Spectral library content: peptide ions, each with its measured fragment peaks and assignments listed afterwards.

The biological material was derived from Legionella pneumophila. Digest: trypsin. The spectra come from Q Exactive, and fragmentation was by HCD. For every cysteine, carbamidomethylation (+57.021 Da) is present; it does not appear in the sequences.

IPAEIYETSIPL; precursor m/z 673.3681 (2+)
* 229.155 : 100 (y2+)
* 411.224 : 12 (b4+)
* 986.483 : 7 (b9-H2O+)
* 298.140 : 7 (int. PAE)
* 524.308 : 6 (b5+)
* 120.081 : 6
* 968.472 : 5
* 703.330 : 4 (int. PAEIYE)
* 816.414 : 4 (b7+)
* 136.076 : 4 (imm Y)
* 574.287 : 4 (int. PAEIY)
* 687.372 : 3 (b6+)
* 786.367 : 3
* 593.329 : 3
* 302.359 : 3
* 383.229 : 3 (a4+)
* 480.245 : 3
* 496.313 : 3 (a5+)
* 110.072 : 3
* 873.398 : 3
* 804.378 : 2
* 263.139 : 2
* 166.086 : 2
* 123.081 : 2
* 183.149 : 2 (a2+)
* 855.389 : 2
* 129.102 : 2
* 899.450 : 2 (b8-H2O+)
* 244.093 : 2
* 302.370 : 2
* 182.081 : 2
* 215.139 : 2 (int. EI-CO)
* 228.134 : 2
* 169.086 : 2
* 113.060 : 2
* 373.135 : 2
* 243.134 : 2 (int. EI)
* 746.456 : 2
* 211.144 : 2 (b2+)
* 185.165 : 2
* 102.055 : 2 (imm E)
* 1099.567 : 1 (b10-H2O+)
* 200.139 : 1
* 201.123 : 1 (int. SI)
* 133.086 : 1
* 633.372 : 1
* 659.377 : 1 (a6+)
* 169.097 : 1 (int. PA)
* 227.175 : 1
* 484.739 : 1
* 199.180 : 1
* 173.129 : 1 (int. SI-CO)
* 859.539 : 1
* 115.076 : 1
* 341.218 : 1
* 302.150 : 1
* 601.371 : 1
* 546.292 : 1
* 293.113 : 1 (int. YE)
* 917.461 : 1 (b8+)
* 139.075 : 1
* 425.238 : 1
* 147.113 : 1
* 175.119 : 1
Confidence in the match: firm

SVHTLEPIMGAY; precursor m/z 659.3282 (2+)
* 182.081 : 100 (y1+)
* 667.341 : 55 (b6+)
* 104.053 : 38 (imm M)
* 877.478 : 35 (b8+)
* 136.076 : 34 (imm Y)
* 382.700 : 26 (b7++)
* 253.118 : 24 (y2+)
* 165.055 : 22
* 260.106 : 21 (int. MGA)
* 183.149 : 19 (int. PI-CO)
* 425.214 : 18 (b4+)
* 189.069 : 17 (int. MG)
* 187.144 : 16 (int. TL-CO)
* 520.288 : 16 (b5-H2O+)
* 764.394 : 15 (b7+)
* 538.298 : 15 (b5+)
* 533.273 : 14 (b10++)
* 1065.540 : 14 (b10+)
* 211.144 : 14 (int. PI)
* 649.330 : 13 (b6-H2O+)
* 188.071 : 13
* 110.072 : 12 (imm H)
* 859.467 : 11 (b8-H2O+)
* 310.140 : 11 (y3+)
* 215.139 : 10 (int. TL)
* 302.361 : 10
* 324.166 : 9 (b3+)
* 481.240 : 9 (int. HTLE)
* 873.442 : 9
* 441.180 : 8 (y4+)
* 129.066 : 8 (int. GA)
* 425.245 : 8
* 120.081 : 7
* 201.123 : 7
* 1136.578 : 6 (b11+)
* 101.071 : 6 (int. GA-CO)
* 504.763 : 6 (b9++)
* 1008.518 : 6 (b9+)
* 407.204 : 6 (b4-H2O+)
* 205.097 : 6
* 651.317 : 6 (y6+)
* 439.242 : 6 (b8++)
* 855.403 : 5
* 849.484 : 5 (a8+)
* 129.102 : 5
* 639.346 : 5 (a6+)
* 476.731 : 5
* 217.082 : 5
* 157.097 : 4
* 585.307 : 4
* 989.533 : 4
* 1013.497 : 4
* 584.304 : 4
* 986.529 : 4
* 239.114 : 4 (int. HT)
* 926.440 : 4
* 886.475 : 4
* 1102.618 : 4
* 306.156 : 4 (b3-H2O+)
* 247.129 : 4
* 199.180 : 4
* 602.326 : 4
* 202.082 : 3
* 251.150 : 3
Confidence in the match: firm

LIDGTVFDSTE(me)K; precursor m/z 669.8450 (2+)
* 199.180 : 100 (a2+)
* 1112.510 : 63 (y10+)
* 740.346 : 22 (y6+)
* 227.175 : 21 (b2+)
* 997.484 : 18 (y9+)
* 478.251 : 15 (y4+)
* 839.415 : 14 (y7+)
* 1094.500 : 11 (y10-H2O+)
* 302.362 : 10
* 593.277 : 9 (y5+)
* 304.096 : 7
* 120.081 : 6 (imm F)
* 355.161 : 6
* 342.202 : 6 (b3+)
* 274.103 : 5 (int. DGT)
* 335.139 : 5
* 391.218 : 5 (y3+)
* 110.072 : 5
* 1225.593 : 5 (y11+)
* 940.461 : 5 (y8+)
* 129.102 : 5 (y1-H2O+)
* 187.144 : 4
* 147.113 : 4 (y1+)
* 256.092 : 4 (int. DGT-H2O)
* 606.336 : 4
* 290.171 : 4 (y2+)
* 369.176 : 4
* 166.086 : 3
* 267.134 : 3
* 391.128 : 3
* 696.368 : 3
* 272.160 : 3 (y2-H2O+)
* 201.123 : 3 (int. TV)
* 244.093 : 3
* 136.076 : 3
* 387.187 : 3 (int. IDGT)
* 817.481 : 3
* 373.172 : 3 (int. DGTV)
* 185.128 : 3
* 389.185 : 2
* 229.118 : 2 (int. ID)
* 235.107 : 2
* 173.129 : 2 (int. TV-CO)
* 417.180 : 2
* 979.471 : 2 (y9-H2O+)
* 468.246 : 2
* 1076.491 : 2
* 143.118 : 2
* 187.108 : 2
* 104.053 : 2
* 460.222 : 2
* 237.135 : 2
* 209.140 : 2
* 409.244 : 2
* 228.134 : 2
* 123.610 : 2
* 130.086 : 2 (y1-NH3+)
* 667.414 : 2
* 352.166 : 2
* 298.176 : 2
* 159.092 : 2
* 787.326 : 2
* 338.134 : 2
* 211.144 : 2
Confidence in the match: good

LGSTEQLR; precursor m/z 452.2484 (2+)
* 790.405 : 100 (y7+)
* 733.384 : 51 (y6+)
* 171.113 : 30 (b2+)
* 545.304 : 28 (y4+)
* 646.352 : 25 (y5+)
* 416.261 : 20 (y3+)
* 175.119 : 15 (y1+)
* 143.118 : 13 (a2+)
* 772.394 : 13 (y7-H2O+)
* 272.171 : 11
* 129.102 : 11
* 214.265 : 8
* 358.190 : 7 (y6-H2O++)
* 515.257 : 7
* 302.363 : 6
* 147.113 : 6
* 386.700 : 6 (y7-H2O++)
* 349.185 : 5
* 754.383 : 5
* 288.203 : 5 (y2+)
* 443.244 : 5 (prec-H2O++)
* 258.144 : 5 (b3+)
* 697.361 : 4
* 161.092 : 4 (int. ST-CO)
* 110.072 : 4
* 314.674 : 4 (y5-H2O++)
* 130.086 : 4
* 120.081 : 4
* 143.081 : 4
* 185.165 : 3
* 341.679 : 3
* 690.305 : 3
* 171.076 : 3 (int. ST-H2O)
* 136.076 : 3
* 189.087 : 3 (int. ST)
* 258.132 : 3
* 166.086 : 2
* 274.187 : 2
* 260.197 : 2
* 145.061 : 2 (int. GS)
* 169.061 : 2
* 158.092 : 2 (y1-NH3+)
* 527.294 : 2 (y4-H2O+)
* 249.098 : 2
* 377.695 : 2
* 101.071 : 2 (imm Q)
* 214.259 : 2
* 186.087 : 2
* 434.237 : 2
* 715.375 : 2 (y6-H2O+)
* 323.679 : 2 (y5++)
* 102.055 : 2 (imm E)
* 116.071 : 2
* 289.161 : 2
* 213.087 : 2
* 341.181 : 2 (b4-H2O+)
* 300.118 : 2
* 213.123 : 2
* 585.299 : 1
* 240.134 : 1 (b3-H2O+)
* 857.447 : 1
* 183.149 : 1
* 187.108 : 1
* 399.235 : 1 (y3-NH3+)
Confidence in the match: firm

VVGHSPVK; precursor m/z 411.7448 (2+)
* 171.149 : 100 (a2+)
* 624.346 : 90 (y6+)
* 136.076 : 70
* 547.247 : 57
* 180.065 : 37
* 343.234 : 35 (y3+)
* 249.160 : 33
* 129.102 : 27 (y1-H2O+)
* 660.331 : 27
* 723.415 : 27 (y7+)
* 147.113 : 26 (y1+)
* 430.266 : 24 (y4+)
* 362.211 : 23 (y7++)
* 199.144 : 22 (b2+)
* 130.086 : 19 (y1-NH3+)
* 175.119 : 17
* 312.676 : 15 (y6++)
* 110.072 : 15 (imm H)
* 134.060 : 13
* 282.119 : 13 (int. GHS)
* 708.350 : 13
* 577.304 : 12 (b6+)
* 606.335 : 11 (y6-H2O+)
* 212.821 : 11
* 285.134 : 10
* 418.204 : 9
* 529.236 : 9
* 215.139 : 8
* 195.088 : 8 (int. GH)
* 478.241 : 8
* 707.347 : 7
* 576.299 : 6
* 120.081 : 6
* 480.256 : 6 (b5+)
* 498.246 : 5
* 567.325 : 5 (y5+)
* 284.167 : 5 (y5++)
* 589.308 : 5
* 302.369 : 5
* 197.129 : 5 (int. PV)
* 676.378 : 5 (b7+)
* 467.225 : 5
* 302.358 : 5
* 644.315 : 4
* 264.109 : 4 (int. GHS-H2O)
* 185.092 : 4 (int. SP)
* 102.055 : 4
* 199.181 : 4
* 266.150 : 4
* 393.224 : 4 (b4+)
* 212.828 : 3
* 559.298 : 3 (b6-H2O+)
* 275.161 : 3 (y5-H2O++)
* 390.235 : 3
* 246.181 : 3 (y2+)
* 706.344 : 3
* 381.188 : 3 (int. VGHS)
* 159.076 : 3
* 277.154 : 3
* 147.076 : 3
* 251.150 : 3
* 658.368 : 3 (b7-H2O+)
* 244.137 : 3
* 450.246 : 3
Confidence in the match: firm

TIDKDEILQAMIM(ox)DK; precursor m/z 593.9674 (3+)
* 872.510 : 100
* 187.144 : 77 (a2+)
* 201.123 : 76
* 871.507 : 53
* 815.414 : 46 (b7+)
* 724.336 : 44 (y6+)
* 173.128 : 37
* 436.759 : 31
* 653.300 : 30 (y5+)
* 409.175 : 28 (y3+)
* 169.097 : 27
* 522.259 : 27 (y4+)
* 660.338 : 27 (y6-CH4SO+)
* 702.331 : 25 (b6+)
* 101.071 : 25 (imm Q)
* 120.081 : 23
* 835.368 : 21 (y7-NH3+)
* 436.257 : 21
* 391.201 : 20
* 852.395 : 18 (y7+)
* 215.139 : 18 (b2+)
* 298.139 : 18
* 136.076 : 18
* 704.420 : 16
* 870.504 : 16
* 315.166 : 16
* 573.287 : 15 (b5+)
* 589.301 : 15 (y5-CH4SO+)
* 604.349 : 14
* 458.261 : 14 (b4+)
* 703.418 : 13
* 129.102 : 13 (y1-H2O+)
* 141.102 : 13
* 601.283 : 13
* 182.081 : 12
* 771.370 : 12
* 928.498 : 12 (b8+)
* 417.696 : 11 (y7-H2O++)
* 214.498 : 11
* 316.150 : 11
* 774.454 : 11
* 202.082 : 11
* 345.176 : 11 (y3-CH4SO+)
* 268.129 : 11
* 268.165 : 10
* 411.223 : 10
* 797.405 : 10 (b7-H2O+)
* 262.140 : 10 (y2+)
* 788.395 : 10 (y7-CH4SO+)
* 147.113 : 10 (y1+)
* 242.150 : 10
* 714.367 : 9
* 166.086 : 9
* 603.346 : 9
* 167.081 : 9
* 274.187 : 9
* 702.414 : 8
* 505.281 : 8
* 244.129 : 8 (y2-H2O+)
* 302.360 : 8
* 394.213 : 8
* 229.118 : 8
* 185.129 : 7
* 842.424 : 7
Confidence in the match: firm